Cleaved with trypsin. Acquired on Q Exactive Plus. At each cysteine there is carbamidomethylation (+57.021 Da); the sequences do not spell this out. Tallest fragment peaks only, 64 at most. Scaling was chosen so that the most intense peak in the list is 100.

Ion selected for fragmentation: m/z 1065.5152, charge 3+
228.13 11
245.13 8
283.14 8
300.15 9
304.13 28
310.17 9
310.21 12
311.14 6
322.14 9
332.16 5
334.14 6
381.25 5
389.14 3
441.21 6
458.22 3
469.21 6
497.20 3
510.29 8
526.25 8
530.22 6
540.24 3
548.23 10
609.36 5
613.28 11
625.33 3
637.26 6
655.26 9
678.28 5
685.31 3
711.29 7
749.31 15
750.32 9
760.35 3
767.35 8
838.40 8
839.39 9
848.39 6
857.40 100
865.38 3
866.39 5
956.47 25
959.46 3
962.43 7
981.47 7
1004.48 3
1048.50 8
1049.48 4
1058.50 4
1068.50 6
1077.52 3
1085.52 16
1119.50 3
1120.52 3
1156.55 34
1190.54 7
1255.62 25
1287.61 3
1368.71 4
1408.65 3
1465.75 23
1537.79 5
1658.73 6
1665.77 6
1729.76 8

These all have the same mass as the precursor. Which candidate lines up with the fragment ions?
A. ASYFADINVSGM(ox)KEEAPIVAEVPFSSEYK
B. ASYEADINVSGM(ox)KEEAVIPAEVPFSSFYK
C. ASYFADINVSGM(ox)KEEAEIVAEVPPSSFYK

Choose A, ASYFADINVSGM(ox)KEEAPIVAEVPFSSEYK. Ion types: b and y; matched: 20 for A, 3 for B and 11 for C.

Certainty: confident, 99%
Identified fragments: 228.13 -> IN internal | 245.13 -> PF internal | 283.14 -> YF-28 internal | 300.15 -> ADI internal | 304.13 -> b3-18 | 310.17 -> y2 | 310.21 -> PIV internal | 311.14 -> YF internal | 322.14 -> b3 | 332.16 -> PFS internal | 334.14 -> FAD internal | 381.25 -> APIV internal | 441.21 -> a4 | 458.22 -> KEEA internal | 469.21 -> b4 | 497.20 -> YFAD internal | 510.29 -> PIVAE internal | 526.25 -> y4 | 540.24 -> b5 | 548.23 -> PFSSE internal | 609.36 -> PIVAEV internal | 613.28 -> y5 | 637.26 -> b6-18 | 655.26 -> b6 | 711.29 -> PFSSEY internal | 760.35 -> y6 | 839.39 -> y7-18 | 857.40 -> y7 | 865.38 -> b16^2 | 956.47 -> y8 | 981.47 -> b9 | 1068.50 -> b10 | 1085.52 -> y9 | 1156.55 -> y10 | 1255.62 -> y11 | 1368.71 -> y12 | 1465.75 -> y13 | 1658.73 -> b15 | 1665.77 -> b16-64 | 1729.76 -> b16